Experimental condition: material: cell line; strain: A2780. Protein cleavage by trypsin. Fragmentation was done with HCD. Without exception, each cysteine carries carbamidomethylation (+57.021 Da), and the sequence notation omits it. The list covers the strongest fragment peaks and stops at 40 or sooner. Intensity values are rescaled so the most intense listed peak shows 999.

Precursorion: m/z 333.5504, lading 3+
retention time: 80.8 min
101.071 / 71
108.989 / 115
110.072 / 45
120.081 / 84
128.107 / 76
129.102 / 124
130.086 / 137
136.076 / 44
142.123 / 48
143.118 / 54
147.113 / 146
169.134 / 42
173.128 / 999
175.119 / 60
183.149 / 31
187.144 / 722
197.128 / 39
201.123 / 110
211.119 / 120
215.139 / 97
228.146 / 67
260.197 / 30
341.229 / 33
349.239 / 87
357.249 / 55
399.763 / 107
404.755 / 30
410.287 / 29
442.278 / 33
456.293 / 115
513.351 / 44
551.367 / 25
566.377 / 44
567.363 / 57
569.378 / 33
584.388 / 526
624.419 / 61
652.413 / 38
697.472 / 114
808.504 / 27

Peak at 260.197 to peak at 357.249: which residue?
A difference of 97.052 is observed; it matches proline (P), residue mass 97.053.

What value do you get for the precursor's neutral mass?
It is 997.629 Da, since (m/z − 1.00728) × 3 gives that value.

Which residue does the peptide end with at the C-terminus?
The residue is lysine (K).

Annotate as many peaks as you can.
147.113 y1 | 260.197 y2 | 357.249 y3 | 513.351 y4 | 584.388 y5 | 697.472 y6 | 349.239 y6^2 | 399.763 y7^2 | 201.123 b2 | 129.102 y1-H2O | 130.086 y1-NH3 | 567.363 y5-NH3 | 173.128 a2 | 187.144 internal-LT-CO | 197.128 internal-LT-H2O | 215.139 internal-LT | 228.146 internal-AR | 341.229 internal-LAR | 442.278 internal-TLAR

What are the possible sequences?
SLTLARPLK
Match probability: 99%
Next best: nothing close

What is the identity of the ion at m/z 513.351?
Ion: y4. m/z: 513.351. Corresponds to the last 4 residues (RPLK), charge 1+.

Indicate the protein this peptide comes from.
ATP-dependent RNA helicase DDX54 (DDX54, Q8TDD1), residues 460 to 468.

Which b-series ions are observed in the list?
b2.